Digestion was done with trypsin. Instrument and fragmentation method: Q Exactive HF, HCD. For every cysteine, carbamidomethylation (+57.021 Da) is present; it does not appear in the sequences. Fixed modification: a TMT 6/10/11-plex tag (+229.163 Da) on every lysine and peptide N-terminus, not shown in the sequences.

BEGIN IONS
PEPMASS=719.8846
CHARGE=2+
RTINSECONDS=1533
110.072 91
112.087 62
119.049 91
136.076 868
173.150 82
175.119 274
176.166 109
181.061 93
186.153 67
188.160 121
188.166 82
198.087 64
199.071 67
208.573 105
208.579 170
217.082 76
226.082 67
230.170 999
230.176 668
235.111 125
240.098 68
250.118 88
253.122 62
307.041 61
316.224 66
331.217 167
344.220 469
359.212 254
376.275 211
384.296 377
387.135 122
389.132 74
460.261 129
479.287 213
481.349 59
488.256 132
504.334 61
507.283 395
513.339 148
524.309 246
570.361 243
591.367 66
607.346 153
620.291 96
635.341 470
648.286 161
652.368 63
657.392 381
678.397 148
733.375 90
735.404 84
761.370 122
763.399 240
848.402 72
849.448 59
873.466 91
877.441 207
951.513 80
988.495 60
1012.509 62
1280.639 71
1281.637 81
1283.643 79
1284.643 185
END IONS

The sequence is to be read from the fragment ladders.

Taking the precursor at m/z 719.8846 with its charge of 2+, we get a neutral mass of 1437.755 Da.

y ladder, read from the C-terminal end, beginning with water plus a proton (19.018):
y1 376.275: +357.257 = K(+229.16)
y2 504.334: +128.059 = Q
y3 591.367: +87.033 = S
y4 678.397: +87.030 = S
y6 951.513: +273.116 = a gap consistent with C(+57.02) + L/I, or S + W
Last y -> MH+ (whole peptide): 487.25 = a gap consistent with E + E, after taking off the terminal +229.16

The b series goes from the N-terminus, and its starting value is a proton (1.007):
b1 359.212: +358.205 = E with the terminal +229.16
b2 488.256: +129.044 = E
b3 648.286: +160.030 = C(+57.02)
b4 761.370: +113.084 = L/I
b5 848.402: +87.032 = S
Between the last b ion and the whole peptide (MH+ - H2O): 572.35 = a gap, not read here

matched_peptide = EECLSSQK; calculated_mass = 1437.754 Da. The mass differences alone cannot distinguish L from I.

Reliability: very high, 99%
Annotated peaks: [(376.275, "y1 +K"), (504.334, "y2 +Q"), (591.367, "y3 +S"), (678.397, "y4 +S"), (951.513, "y6 +CL"), (359.212, "b1 +E"), (488.256, "b2 +E"), (648.286, "b3 +C"), (761.370, "b4 +L"), (848.402, "b5 +S"), (331.217, "a1"), (460.261, "a2"), (620.291, "a3"), (733.375, "a4"), (230.170, "intact tag")]